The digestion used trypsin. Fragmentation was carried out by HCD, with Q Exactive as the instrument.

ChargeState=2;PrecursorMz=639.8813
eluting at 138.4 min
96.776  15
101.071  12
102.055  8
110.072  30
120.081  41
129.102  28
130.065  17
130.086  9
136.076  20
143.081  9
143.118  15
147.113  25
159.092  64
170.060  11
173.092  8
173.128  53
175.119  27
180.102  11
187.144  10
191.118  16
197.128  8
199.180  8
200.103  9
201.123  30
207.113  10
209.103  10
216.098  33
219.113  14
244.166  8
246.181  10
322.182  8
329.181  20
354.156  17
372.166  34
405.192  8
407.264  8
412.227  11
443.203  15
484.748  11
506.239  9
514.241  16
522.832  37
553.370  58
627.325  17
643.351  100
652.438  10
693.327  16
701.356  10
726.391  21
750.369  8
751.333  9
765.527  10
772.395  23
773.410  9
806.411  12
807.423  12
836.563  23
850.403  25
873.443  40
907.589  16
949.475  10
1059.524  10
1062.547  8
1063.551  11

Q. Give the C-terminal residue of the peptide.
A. Lysine, written K.

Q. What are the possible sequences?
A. SFHAALVPPLVK
Assignment confidence: very strong, 99%
Competing matches: none

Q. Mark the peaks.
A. 110.072 (H immonium); 120.081 (F immonium); 129.102 (y1-18); 130.086 (y1-17); 147.113 (y1); 207.113 (a2); 246.181 (y2); 354.156 (b3-18); 372.166 (b3); 407.264 (LVPP internal); 412.227 (b8^2); 443.203 (b4); 514.241 (b5); 522.832 (y10^2); 553.370 (y5); 627.325 (b6); 652.438 (y6); 726.391 (b7); 765.527 (y7); 836.563 (y8); 907.589 (y9)

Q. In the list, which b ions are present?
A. b3, b4, b5, b6, b7 and b8.

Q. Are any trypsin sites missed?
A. None present.

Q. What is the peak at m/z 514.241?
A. Peak m/z 514.241 -> b5: the first 5 residues (SFHAA), charge 1+.

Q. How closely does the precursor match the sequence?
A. The mass error is -1.2 ppm, as the calculated m/z is 639.8821.